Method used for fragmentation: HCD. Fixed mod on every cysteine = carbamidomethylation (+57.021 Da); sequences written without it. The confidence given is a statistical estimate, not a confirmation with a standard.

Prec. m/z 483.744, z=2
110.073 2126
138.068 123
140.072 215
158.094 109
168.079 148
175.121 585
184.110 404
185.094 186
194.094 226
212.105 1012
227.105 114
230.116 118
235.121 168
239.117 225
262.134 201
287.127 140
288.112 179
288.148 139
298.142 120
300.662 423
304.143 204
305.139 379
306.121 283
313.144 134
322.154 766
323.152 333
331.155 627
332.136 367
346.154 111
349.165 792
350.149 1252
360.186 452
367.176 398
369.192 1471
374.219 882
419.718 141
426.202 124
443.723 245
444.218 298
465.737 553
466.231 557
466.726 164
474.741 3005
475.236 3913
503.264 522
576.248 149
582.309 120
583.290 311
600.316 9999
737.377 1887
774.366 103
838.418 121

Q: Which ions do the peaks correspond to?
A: 110.07 imm. H | 158.09 y1-NH3 | 175.12 y1 | 212.11 b2-H2O | 227.11 PE internal | 230.12 b2 | 235.12 HP internal | 239.12 TH internal | 298.14 PEA internal | 300.66 y5++ | 349.17 b3-H2O | 350.15 b3-NH3 | 360.19 y6-H2O++ | 367.18 b3 | 369.19 y6++ | 374.22 y3 | 419.72 y7++ | 426.20 PEAQ internal | 474.74 prec-H2O++ | 475.24 prec-NH3++ | 503.26 y4 | 576.25 b5-NH3 | 582.31 y5-H2O | 583.29 y5-NH3 | 600.32 y5 | 737.38 y6 | 774.37 b7-H2O | 838.42 y7

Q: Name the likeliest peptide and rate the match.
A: QTHPEAQR (0.99)

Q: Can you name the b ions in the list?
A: b2 and b3.

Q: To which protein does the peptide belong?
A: FLYWCH family member 2 (FLYWCH2, Q96CP2), residues 82 to 89.

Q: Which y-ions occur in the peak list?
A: y1, y3, y4, y5, y6 and y7.

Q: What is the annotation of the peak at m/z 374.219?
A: The ion y3 accounts for m/z 374.219: the last 3 residues (AQR), charge 1+.